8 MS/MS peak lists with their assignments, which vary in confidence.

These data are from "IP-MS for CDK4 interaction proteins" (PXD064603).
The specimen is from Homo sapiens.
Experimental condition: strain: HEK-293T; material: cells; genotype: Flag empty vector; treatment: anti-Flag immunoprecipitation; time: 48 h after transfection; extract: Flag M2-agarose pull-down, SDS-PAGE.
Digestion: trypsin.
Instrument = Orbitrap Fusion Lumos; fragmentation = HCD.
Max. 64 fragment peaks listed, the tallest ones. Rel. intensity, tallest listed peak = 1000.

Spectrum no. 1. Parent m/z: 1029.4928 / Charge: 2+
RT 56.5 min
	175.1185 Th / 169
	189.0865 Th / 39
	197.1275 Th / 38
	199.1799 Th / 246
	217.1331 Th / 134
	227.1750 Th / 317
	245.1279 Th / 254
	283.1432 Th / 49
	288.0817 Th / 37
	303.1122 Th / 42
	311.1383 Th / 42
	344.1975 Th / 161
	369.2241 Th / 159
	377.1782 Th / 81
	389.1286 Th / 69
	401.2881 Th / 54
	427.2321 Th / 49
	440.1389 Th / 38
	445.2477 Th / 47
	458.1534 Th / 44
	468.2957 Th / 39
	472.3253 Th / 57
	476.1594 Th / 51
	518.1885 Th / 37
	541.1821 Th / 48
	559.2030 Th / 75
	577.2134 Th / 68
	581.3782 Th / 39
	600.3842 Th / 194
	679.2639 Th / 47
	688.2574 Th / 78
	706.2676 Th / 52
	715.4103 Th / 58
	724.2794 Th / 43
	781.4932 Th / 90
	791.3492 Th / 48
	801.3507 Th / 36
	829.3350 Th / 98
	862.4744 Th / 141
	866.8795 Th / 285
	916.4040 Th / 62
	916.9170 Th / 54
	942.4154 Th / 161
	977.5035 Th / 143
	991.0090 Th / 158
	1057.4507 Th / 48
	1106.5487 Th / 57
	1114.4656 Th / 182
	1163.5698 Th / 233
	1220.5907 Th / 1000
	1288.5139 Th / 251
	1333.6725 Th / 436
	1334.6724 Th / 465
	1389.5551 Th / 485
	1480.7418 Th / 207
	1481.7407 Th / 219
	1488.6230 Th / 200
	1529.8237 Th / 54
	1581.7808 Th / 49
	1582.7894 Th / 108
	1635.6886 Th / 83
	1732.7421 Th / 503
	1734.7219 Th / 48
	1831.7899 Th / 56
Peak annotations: {"y1": 175.1185, "a2": 199.1799, "b2": 227.1750, "internal VPF": 344.1975, "y3": 377.1782, "y6-H2O": 724.2794, "y7": 829.3350, "y15(2+)": 866.8795, "y16(2+)": 916.4040, "y8": 942.4154, "y9": 1057.4507, "y10": 1114.4656, "y11": 1288.5139, "y12": 1389.5551, "y13": 1488.6230, "y14": 1635.6886, "y15": 1732.7421, "y16": 1831.7899}
Peptide: IIVPFVTC[Propionamide]GDLSSYDSDR
Estimated probability: 90%
Theoretical neutral mass: 2056.9776 Da
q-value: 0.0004
Precursor neutral mass: 2056.971 Da

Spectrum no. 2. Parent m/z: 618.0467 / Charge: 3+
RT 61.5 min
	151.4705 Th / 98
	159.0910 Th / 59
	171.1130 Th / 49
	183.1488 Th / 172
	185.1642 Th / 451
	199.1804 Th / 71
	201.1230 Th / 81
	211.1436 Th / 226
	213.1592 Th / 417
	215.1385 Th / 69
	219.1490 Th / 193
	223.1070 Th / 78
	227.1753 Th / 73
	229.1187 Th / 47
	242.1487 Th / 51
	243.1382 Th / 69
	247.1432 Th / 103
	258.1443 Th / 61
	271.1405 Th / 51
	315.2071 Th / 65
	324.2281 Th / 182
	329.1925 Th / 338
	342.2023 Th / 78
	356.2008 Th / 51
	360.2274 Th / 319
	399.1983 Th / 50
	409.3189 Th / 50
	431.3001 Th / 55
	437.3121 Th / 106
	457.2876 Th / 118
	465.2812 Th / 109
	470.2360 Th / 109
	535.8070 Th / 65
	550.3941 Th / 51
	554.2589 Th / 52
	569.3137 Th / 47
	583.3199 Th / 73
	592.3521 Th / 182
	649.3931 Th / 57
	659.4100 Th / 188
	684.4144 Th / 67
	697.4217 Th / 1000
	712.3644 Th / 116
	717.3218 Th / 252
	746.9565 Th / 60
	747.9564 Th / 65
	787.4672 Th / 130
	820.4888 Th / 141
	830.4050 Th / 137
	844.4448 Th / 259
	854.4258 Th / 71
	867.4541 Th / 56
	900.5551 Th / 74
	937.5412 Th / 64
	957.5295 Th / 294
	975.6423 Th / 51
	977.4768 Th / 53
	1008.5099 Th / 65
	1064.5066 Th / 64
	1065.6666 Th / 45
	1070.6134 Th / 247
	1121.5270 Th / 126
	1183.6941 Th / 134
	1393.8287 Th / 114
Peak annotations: no ion series assigned
Peptide: none found
Precursor neutral mass: 1851.118 Da

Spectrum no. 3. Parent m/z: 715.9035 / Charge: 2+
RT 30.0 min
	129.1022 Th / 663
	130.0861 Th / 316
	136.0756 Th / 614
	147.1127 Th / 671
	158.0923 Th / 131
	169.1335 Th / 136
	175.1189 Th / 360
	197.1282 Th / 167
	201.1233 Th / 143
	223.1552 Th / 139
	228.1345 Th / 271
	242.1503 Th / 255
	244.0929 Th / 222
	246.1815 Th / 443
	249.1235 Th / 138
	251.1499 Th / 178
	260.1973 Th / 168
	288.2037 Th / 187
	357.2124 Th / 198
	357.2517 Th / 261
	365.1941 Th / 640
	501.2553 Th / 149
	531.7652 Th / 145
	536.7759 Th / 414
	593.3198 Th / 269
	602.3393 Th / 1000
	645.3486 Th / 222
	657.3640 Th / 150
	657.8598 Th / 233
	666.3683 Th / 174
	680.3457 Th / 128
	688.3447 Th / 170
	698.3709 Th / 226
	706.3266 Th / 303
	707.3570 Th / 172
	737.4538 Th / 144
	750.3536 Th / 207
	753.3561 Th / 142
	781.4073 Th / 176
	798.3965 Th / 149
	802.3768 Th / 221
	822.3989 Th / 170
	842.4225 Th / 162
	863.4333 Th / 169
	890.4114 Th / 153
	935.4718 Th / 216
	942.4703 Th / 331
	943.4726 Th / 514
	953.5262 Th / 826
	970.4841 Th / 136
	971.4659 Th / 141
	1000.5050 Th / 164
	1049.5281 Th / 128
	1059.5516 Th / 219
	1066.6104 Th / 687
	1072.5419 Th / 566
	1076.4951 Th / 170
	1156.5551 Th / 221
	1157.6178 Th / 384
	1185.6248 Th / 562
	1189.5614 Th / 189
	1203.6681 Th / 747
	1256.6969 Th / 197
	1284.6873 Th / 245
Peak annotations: {"y1-H2O": 129.1022, "y1-NH3": 130.0861, "y1": 147.1127, "internal HI-CO": 223.1552, "b2": 228.1345, "y2": 246.1815, "internal HI": 251.1499, "internal ATLA": 357.2124, "b3": 365.1941, "b9(2+)": 501.2553, "b10(2+)": 536.7759, "b11(2+)": 593.3198, "y11(2+)": 602.3393, "y12-H2O(2+)": 657.3640, "y12-NH3(2+)": 657.8598, "y12(2+)": 666.3683, "y9": 953.5262, "y10": 1066.6104, "b10": 1072.5419, "b11": 1185.6248, "y11": 1203.6681, "a12": 1256.6969, "b12": 1284.6873}
Peptide: VQHITDATLAIVK with a sodium ion in place of a proton (+21.982 Da) (unlocalised)
Estimated probability: 90%
Precursor neutral mass: 1429.792 Da

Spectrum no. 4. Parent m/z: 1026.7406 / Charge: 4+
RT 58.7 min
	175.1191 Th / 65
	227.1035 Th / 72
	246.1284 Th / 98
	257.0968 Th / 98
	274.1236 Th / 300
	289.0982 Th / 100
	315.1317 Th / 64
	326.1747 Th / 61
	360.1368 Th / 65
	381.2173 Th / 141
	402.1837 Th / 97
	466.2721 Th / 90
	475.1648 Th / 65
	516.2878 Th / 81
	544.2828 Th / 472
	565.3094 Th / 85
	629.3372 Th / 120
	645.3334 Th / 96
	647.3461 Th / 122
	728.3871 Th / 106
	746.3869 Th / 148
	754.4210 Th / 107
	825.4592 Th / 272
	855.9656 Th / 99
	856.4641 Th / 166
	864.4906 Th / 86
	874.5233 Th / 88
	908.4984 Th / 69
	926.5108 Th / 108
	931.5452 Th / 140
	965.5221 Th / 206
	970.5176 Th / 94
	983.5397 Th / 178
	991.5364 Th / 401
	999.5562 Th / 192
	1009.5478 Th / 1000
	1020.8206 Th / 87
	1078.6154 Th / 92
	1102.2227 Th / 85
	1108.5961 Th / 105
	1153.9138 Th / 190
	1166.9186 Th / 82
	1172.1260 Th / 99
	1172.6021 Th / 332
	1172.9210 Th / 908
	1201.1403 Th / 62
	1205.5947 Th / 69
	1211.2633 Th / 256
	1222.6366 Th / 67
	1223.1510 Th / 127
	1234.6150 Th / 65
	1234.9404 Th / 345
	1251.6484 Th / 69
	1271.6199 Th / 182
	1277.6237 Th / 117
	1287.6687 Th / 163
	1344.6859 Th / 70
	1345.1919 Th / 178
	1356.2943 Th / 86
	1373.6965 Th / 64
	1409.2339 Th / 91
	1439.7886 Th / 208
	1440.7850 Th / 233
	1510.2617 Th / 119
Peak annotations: {"y1": 175.1191, "a2": 246.1284, "b2": 274.1236, "internal QAD": 315.1317, "internal PDL": 326.1747, "internal C[Carbamidomethyl]QA": 360.1368, "b3": 402.1837, "y8(2+)": 466.2721, "internal C[Carbamidomethyl]QAD": 475.1648, "y4": 565.3094, "y14(2+)": 855.9656, "y14(2+) M+1": 856.4641, "y7": 874.5233, "y8": 931.5452, "y9": 1078.6154, "y28(3+)": 1102.2227, "y20(2+)": 1172.1260, "y30(3+)": 1172.9210, "y31(3+)": 1211.2633, "y21(2+)": 1222.6366, "y32(3+)": 1234.9404, "y33(3+)": 1277.6237, "y23(2+)": 1344.6859, "y23(2+) M+1": 1345.1919, "y12": 1439.7886, "y12 M+1": 1440.7850}
Peptide: LC[Carbamidomethyl]QADPDLDSDK[Carboxymethyl]DETGAYLIDRDPTYFGPVLNYLR
Estimated probability: 30%
Precursor neutral mass: 4102.933 Da

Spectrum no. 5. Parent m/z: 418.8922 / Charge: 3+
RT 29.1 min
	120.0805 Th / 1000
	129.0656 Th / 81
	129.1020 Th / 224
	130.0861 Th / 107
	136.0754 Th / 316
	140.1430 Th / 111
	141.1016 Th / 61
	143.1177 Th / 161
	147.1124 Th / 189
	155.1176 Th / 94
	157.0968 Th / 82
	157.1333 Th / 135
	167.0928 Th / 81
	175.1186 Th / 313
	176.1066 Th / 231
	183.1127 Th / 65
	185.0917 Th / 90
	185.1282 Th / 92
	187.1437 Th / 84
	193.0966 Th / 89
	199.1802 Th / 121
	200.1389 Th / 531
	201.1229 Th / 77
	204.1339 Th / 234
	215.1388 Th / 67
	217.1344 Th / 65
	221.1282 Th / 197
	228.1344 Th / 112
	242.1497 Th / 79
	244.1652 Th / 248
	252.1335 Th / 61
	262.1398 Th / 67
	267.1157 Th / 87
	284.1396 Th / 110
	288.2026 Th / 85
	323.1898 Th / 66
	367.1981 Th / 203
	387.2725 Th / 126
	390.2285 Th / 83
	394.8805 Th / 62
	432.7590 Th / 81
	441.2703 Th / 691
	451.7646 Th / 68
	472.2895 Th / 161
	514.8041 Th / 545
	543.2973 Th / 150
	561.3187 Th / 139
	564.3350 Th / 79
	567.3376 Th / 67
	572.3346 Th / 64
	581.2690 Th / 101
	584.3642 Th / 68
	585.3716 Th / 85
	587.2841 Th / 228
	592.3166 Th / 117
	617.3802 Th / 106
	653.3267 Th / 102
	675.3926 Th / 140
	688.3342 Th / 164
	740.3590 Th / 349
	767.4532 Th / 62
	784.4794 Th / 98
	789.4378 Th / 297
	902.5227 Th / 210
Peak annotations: {"F immonium": 120.0805, "b2": 129.0656, "y1": 175.1186, "y4-NH3(2+)": 228.1344, "y2": 288.2026, "y6(2+)": 390.2285, "y4": 472.2895, "y5": 585.3716, "y10(2+)": 592.3166}
Peptide: AGAFEH[Carbamidomethyl]LPSLR
Estimated probability: 70%
Precursor neutral mass: 1253.655 Da

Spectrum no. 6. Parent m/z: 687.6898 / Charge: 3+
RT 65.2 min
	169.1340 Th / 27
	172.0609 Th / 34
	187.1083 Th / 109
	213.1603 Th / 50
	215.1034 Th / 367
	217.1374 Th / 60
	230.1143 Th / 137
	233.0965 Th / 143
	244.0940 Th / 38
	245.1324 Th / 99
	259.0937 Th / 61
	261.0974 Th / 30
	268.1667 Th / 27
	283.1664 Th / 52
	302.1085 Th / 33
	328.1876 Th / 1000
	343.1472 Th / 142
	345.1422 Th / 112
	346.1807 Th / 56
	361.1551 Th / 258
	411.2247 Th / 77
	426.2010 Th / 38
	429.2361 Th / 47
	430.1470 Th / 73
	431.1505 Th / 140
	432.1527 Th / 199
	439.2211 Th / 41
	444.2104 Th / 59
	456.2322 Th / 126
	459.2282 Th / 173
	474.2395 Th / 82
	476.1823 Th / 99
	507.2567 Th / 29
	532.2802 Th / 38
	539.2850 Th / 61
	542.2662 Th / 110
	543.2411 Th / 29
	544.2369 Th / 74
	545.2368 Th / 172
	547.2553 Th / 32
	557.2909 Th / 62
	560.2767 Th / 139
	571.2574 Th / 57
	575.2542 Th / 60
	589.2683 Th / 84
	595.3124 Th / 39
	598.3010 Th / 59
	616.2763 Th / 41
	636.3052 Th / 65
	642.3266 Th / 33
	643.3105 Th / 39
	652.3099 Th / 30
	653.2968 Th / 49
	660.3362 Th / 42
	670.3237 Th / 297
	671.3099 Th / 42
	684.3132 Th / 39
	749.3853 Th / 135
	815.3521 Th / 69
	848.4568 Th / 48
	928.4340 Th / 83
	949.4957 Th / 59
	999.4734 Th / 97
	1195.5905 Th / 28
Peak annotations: {"y4-H2O(2+)": 245.1324, "y4": 507.2567, "b10-H2O(2+)": 598.3010, "y5": 636.3052, "b5": 684.3132, "y6": 749.3853, "b6": 815.3521, "y7": 848.4568, "b7": 928.4340, "y8": 949.4957, "b8": 999.4734, "b10-H2O": 1195.5905}
Peptide: NFH[Carbamidomethyl]EVMLALTVLETC[Carbamidomethyl]VK
Estimated probability: 15%
Alternatives: [Carbamidomethyl]-NFHEVMLALTVLETC[Carbamidomethyl]VK (confidence 15%); NFHE[Carbamidomethyl]VMLALTVLETC[Carbamidomethyl]VK (confidence 5%)
Precursor neutral mass: 2060.048 Da

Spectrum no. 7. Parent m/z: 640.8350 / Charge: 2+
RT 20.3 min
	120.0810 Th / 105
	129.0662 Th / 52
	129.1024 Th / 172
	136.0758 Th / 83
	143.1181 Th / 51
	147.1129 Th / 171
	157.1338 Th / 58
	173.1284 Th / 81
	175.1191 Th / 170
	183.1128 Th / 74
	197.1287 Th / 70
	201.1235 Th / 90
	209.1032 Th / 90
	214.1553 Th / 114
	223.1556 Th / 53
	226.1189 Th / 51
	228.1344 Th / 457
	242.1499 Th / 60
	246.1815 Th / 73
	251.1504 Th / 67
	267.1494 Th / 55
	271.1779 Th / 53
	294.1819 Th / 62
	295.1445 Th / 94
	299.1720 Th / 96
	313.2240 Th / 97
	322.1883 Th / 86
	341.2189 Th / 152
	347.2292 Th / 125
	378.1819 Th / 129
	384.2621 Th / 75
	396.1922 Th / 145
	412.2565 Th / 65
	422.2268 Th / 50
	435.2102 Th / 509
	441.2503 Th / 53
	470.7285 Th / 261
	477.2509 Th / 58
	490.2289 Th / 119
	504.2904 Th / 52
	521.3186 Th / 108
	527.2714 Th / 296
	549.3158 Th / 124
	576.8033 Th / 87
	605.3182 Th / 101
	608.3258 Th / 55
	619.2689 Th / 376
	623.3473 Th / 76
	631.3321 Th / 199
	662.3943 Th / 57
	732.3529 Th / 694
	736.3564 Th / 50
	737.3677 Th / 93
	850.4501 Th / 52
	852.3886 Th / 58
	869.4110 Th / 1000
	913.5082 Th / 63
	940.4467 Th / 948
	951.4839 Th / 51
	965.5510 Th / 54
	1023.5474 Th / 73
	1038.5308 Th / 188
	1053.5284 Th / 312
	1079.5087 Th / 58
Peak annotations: {"b2": 129.0662, "y1": 175.1191, "internal AH": 209.1032, "internal HL-CO": 223.1556, "b3": 228.1344, "internal HL": 251.1504, "a4": 313.2240, "internal LAH": 322.1883, "b4": 341.2189, "a5": 384.2621, "b5": 412.2565, "y6(2+)": 435.2102, "y7(2+)": 470.7285, "y3": 490.2289, "a6": 521.3186, "y8(2+)": 527.2714, "b6": 549.3158, "y9(2+)": 576.8033, "y10(2+)": 605.3182, "y4": 619.2689, "b7": 662.3943, "y5": 732.3529, "y6-NH3": 852.3886, "y6": 869.4110, "y7": 940.4467, "y8": 1053.5284}
Peptide: AGVLAHLEEE[Carbamidomethyl]R
Estimated probability: 35%
Alternatives: AGVLAHLEE[Carbamidomethyl]ER (confidence 35%)
Precursor neutral mass: 1279.655 Da

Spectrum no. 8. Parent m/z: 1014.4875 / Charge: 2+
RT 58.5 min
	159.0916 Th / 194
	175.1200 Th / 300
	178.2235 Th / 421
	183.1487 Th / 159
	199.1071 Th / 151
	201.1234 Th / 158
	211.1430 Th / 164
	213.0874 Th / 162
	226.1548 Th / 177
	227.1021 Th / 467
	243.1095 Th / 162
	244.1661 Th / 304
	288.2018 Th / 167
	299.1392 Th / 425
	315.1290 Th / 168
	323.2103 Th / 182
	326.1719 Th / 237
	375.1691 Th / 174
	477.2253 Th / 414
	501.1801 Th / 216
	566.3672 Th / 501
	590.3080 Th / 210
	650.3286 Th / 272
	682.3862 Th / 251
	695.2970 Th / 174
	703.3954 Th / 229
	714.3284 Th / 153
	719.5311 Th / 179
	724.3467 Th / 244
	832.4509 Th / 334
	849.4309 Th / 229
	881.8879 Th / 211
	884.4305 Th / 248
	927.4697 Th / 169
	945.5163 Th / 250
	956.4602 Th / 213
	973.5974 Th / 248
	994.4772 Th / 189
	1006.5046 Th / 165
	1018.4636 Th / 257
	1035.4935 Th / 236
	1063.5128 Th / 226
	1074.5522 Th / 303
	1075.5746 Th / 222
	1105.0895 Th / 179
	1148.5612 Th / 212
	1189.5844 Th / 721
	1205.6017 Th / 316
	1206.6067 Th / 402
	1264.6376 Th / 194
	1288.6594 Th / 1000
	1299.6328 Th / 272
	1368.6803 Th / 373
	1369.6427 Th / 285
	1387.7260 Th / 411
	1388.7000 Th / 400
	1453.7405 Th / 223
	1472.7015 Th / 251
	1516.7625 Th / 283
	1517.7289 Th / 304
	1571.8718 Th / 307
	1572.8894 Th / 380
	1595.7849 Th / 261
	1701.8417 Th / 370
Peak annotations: {"y1": 175.1200, "a2": 299.1392, "internal GGAE": 315.1290, "y3": 477.2253, "y4": 590.3080, "y5": 703.3954, "y6": 832.4509, "y7": 945.5163, "y8": 1074.5522, "y9": 1189.5844, "y10": 1288.6594, "y11": 1387.7260, "y12": 1516.7625, "y15": 1701.8417}
Peptide: YYGGAEVVDEIELLC[Propionamide]QR
Estimated probability: 75%
Precursor neutral mass: 2026.960 Da